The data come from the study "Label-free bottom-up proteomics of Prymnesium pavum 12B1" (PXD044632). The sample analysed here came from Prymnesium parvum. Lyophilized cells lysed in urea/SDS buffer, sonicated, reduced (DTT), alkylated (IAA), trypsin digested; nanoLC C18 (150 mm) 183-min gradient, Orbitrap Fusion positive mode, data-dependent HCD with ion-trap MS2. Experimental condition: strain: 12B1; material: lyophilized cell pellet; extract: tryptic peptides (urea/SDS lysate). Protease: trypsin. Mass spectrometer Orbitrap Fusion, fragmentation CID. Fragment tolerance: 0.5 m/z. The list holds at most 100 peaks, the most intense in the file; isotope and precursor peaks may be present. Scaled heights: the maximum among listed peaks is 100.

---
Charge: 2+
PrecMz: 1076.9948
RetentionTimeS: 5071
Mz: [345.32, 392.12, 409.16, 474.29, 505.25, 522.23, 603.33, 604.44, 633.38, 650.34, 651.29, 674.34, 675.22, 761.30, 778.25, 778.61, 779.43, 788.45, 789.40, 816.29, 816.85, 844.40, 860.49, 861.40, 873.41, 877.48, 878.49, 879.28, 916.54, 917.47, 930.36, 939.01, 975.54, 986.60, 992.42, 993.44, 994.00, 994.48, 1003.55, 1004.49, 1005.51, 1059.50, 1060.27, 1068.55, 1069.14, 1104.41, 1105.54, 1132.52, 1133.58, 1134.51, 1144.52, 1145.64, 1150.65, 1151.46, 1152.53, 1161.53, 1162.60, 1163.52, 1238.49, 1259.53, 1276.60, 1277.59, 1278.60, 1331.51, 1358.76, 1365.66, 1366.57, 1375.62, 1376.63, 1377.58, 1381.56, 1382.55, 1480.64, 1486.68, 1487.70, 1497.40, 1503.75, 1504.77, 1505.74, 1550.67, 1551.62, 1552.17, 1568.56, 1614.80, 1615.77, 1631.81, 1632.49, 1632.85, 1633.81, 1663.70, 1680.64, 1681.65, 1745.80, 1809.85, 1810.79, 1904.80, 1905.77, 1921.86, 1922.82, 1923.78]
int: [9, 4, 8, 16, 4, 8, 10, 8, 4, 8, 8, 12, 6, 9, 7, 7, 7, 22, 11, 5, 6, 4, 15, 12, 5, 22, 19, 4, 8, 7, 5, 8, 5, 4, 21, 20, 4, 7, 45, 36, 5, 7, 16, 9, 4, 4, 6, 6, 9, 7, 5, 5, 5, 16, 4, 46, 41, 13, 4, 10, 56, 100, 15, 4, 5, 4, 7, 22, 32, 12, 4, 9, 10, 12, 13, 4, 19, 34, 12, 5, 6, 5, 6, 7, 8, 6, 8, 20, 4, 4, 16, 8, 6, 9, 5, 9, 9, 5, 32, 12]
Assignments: 345.32 y3 | 474.29 y4 | 603.33 y5 | 674.34 y6 | 788.45 y7 | 916.54 y8 | 1003.55 y9 | 1161.53 y11 | 1276.60 y12 | 1375.62 y13 | 1503.75 y14 | 1631.81 y15 | 409.16 b3 | 522.23 b4 | 650.34 b5 | 778.25 b6 | 877.48 b7 | 992.42 b8 | 1150.65 b10 | 1365.66 b12 | 1550.67 b14 | 1921.86 b17 | 1144.52 y11-17 | 1259.53 y12-17 | 1486.68 y14-17 | 1614.80 y15-17 | 392.12 b3-17 | 505.25 b4-17 | 633.38 b5-17 | 761.30 b6-17 | 860.49 b7-17 | 975.54 b8-17 | 1132.52 b10-18 | 1133.58 b10-17 | 1904.80 b17-17 | 675.22 y6 iso1 | 789.40 y7 iso1 | 1004.49 y9 iso1 | 1134.51 b10-17 iso1 | 1162.60 y11 iso1 | 1487.70 y14-17 iso1 | 1615.77 y15-17 iso1 | 1905.77 b17-17 iso1
Best candidate: YNMLQQVDGTSQNAEEIGR
Estimated probability: 0.99
PTMs: none | Chemical formula: C88H141N27O34S | Precursor mass error: -4.9 ppm | Intensity explained: 49% | Cleavages seen: 14 of 18 | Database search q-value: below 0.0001 | Source protein: Mitochondrial-processing peptidase subunit beta (AB1Y20_022992, A0AB34JEX8) | Position in protein: 378-396 | Organism: Prymnesium parvum | Neutral mass: 2151.975 Da | Residues the ladder does not order: Y1-M3, G9-T10, G18-R19